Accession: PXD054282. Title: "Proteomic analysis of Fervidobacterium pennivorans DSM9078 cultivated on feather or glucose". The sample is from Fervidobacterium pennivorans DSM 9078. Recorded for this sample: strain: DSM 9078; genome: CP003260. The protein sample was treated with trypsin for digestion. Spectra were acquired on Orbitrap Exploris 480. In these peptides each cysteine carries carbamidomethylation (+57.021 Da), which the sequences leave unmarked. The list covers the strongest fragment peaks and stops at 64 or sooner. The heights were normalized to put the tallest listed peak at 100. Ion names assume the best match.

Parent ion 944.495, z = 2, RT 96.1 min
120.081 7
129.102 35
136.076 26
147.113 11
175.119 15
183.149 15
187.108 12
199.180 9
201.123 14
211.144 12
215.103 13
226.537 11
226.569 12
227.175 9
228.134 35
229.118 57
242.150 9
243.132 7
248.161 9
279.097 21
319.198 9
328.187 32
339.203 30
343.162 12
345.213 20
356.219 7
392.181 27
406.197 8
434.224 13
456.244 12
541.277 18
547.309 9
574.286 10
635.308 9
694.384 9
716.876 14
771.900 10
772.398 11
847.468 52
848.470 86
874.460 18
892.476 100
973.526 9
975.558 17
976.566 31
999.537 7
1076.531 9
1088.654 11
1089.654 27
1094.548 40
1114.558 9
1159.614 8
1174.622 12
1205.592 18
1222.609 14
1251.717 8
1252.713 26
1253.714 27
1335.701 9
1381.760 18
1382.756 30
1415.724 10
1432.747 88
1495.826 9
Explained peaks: 120.081 -> F immonium, 129.102 -> y1-H2O, 147.113 -> y1, 183.149 -> internal-PL-CO, 187.108 -> internal-DV-CO, 201.123 -> a2, 211.144 -> internal-PL, 215.103 -> internal-DV, 228.134 -> internal-VQ, 229.118 -> b2, 242.150 -> internal-LQ, 248.161 -> y2, 319.198 -> y3, 328.187 -> b3, 339.203 -> internal-QPL, 343.162 -> internal-DVQ, 434.224 -> y4, 456.244 -> b4, 541.277 -> internal-PLQW(ox), 547.309 -> y5, 574.286 -> internal-PTFLD, 694.384 -> y6, 716.876 -> y12²⁺, 771.900 -> y13-H2O²⁺, 772.398 -> y13-NH3²⁺, 874.460 -> y8-H2O, 892.476 -> y8, 1076.531 -> b9-NH3, 1094.548 -> y9, 1205.592 -> y10-NH3, 1222.609 -> y10, 1335.701 -> y11, 1415.724 -> y12-NH3, 1432.747 -> y12
Interpretation: IDVQPLQW(ox)PTFLDATK
Match confidence: 0.90
Alternatives: n/a
Modifications: oxidation on W8; Chemical formula: C88H134N20O26; Share of listed intensity explained: 56%; Bonds covered: 13 of 15; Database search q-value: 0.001; Source protein: ABC-type dipeptide transport system, periplasmic component (Ferpe_0761, H9UBI5); Position in protein: 474-489; Precursor neutral mass: 1886.975 Da